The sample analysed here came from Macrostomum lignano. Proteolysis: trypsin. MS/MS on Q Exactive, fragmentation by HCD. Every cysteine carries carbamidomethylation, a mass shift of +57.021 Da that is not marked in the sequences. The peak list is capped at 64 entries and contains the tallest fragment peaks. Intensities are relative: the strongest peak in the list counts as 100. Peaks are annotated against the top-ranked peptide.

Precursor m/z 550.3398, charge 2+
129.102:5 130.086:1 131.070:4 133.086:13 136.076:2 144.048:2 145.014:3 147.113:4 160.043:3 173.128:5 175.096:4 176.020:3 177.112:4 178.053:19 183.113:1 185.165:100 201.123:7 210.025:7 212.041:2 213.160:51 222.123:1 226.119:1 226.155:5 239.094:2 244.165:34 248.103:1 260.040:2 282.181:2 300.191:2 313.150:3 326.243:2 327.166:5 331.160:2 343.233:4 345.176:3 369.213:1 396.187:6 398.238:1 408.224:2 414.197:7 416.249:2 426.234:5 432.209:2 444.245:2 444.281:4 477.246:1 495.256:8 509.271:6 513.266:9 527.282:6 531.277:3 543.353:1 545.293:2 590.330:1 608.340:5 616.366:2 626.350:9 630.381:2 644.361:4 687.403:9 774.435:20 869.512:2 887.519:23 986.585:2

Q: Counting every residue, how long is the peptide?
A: 11 residues in total.

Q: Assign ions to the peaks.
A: 147.113: y1 +K, 244.165: y2 +P, 343.233: y3 +V, 444.281: y4 +T, 543.353: y5 +V, 630.381: y6 +S, 687.403: y7 +G, 774.435: y8 +S, 887.519: y9 +L, 986.585: y10 +V, 213.160: b2 +LV, 326.243: b3 +L, 129.102: y1-H2O, 130.086: y1-NH3, 226.155: y2-H2O, 869.512: y9-H2O, 185.165: a2, 173.128: LS-CO internal, 183.113: LS-H2O internal, 201.123: LS internal, 282.181: VLS-H2O internal, 300.191: VLS internal, 331.160: SGSV internal, 345.176: LSGS internal

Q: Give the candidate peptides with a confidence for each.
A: LVLSGSVTVPK
ID confidence: very strong

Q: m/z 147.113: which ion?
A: m/z 147.113 = y1; the last residue (K), charge 1+.